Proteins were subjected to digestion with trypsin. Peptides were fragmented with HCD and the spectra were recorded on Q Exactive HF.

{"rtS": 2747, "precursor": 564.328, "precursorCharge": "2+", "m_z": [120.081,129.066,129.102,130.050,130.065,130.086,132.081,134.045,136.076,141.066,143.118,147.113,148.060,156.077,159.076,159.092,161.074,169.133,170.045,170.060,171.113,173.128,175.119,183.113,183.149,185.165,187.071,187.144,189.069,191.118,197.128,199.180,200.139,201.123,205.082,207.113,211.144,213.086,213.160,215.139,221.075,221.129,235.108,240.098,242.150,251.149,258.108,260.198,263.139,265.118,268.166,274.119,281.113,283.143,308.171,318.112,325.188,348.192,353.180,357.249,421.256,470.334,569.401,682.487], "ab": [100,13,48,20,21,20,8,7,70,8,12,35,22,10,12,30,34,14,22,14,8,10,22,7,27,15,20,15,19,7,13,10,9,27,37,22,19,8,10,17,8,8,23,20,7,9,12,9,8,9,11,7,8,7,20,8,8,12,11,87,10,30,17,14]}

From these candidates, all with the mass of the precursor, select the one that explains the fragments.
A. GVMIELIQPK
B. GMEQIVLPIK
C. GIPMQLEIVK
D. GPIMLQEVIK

B

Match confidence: 99%
Peak identities: 129.102 is y1-H2O+ | 130.086 is y1-NH3+ | 147.113 is y1+ | 161.074 is a2+ | 189.069 is b2+ | 260.198 is y2+ | 318.112 is b3+ | 357.249 is y3+ | 470.334 is y4+ | 569.401 is y5+ | 682.487 is y6+